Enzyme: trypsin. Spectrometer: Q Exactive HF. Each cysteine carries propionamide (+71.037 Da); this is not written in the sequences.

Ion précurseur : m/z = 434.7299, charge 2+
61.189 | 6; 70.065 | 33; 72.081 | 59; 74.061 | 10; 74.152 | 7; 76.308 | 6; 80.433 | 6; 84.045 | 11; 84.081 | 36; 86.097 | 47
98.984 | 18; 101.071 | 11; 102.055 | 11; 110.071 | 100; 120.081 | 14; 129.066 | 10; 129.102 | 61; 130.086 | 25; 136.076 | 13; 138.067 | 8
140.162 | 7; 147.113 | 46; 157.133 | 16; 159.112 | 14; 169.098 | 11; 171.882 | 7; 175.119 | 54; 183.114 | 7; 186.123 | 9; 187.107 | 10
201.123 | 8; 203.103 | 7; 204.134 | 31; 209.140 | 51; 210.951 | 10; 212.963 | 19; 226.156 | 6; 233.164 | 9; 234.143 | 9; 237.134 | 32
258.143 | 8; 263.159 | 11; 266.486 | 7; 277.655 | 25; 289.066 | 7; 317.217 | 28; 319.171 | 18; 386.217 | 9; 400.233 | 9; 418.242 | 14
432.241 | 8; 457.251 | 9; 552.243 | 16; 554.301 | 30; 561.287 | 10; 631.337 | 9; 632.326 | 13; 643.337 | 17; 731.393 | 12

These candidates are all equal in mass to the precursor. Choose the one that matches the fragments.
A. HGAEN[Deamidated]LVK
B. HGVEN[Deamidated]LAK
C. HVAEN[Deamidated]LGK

The answer is HVAEN[Deamidated]LGK, option C. Per candidate, the matched b and y ions number 2 for A, 2 for B and 9 for C.

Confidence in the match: 0.99
Peak annotations: 147.113 -> y1 | 204.134 -> y2 | 317.217 -> y3 | 432.241 -> y4 | 561.287 -> y5 | 632.326 -> y6 | 731.393 -> y7 | 237.134 -> b2 | 552.243 -> b5 | 129.102 -> y1-H2O | 130.086 -> y1-NH3 | 186.123 -> y2-H2O | 187.107 -> y2-NH3 | 209.140 -> a2 | 72.081 -> immonium V | 84.045 -> immonium E-H2O | 84.081 -> immonium K-NH3 | 86.097 -> immonium L/I | 102.055 -> immonium E | 110.071 -> immonium H